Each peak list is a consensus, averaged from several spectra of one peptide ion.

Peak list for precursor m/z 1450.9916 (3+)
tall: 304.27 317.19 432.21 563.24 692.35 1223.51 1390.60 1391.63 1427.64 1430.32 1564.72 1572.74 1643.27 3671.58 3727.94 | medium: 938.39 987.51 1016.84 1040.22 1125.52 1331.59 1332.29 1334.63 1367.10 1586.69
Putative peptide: FFHMM[+15.9949]LDEGVYLAPSAFEAGFMSVAHSMEDINNTIDAAR
Posterior probability: 0.55
Could also be: none in contention
Explained peaks:
| m/z | ion |
|---|---|
| 317.19 | y3 |
| 432.21 | b3 |
| 563.24 | b4 |
| 938.39 | b7 |
| 987.51 | y9 |
| 1125.52 | y21++ |
| 1223.51 | b10 |
| 1564.72 | y29++ |
| 1586.69 | y14 |

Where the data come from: Derived from Escherichia coli. Frag. method: HCD.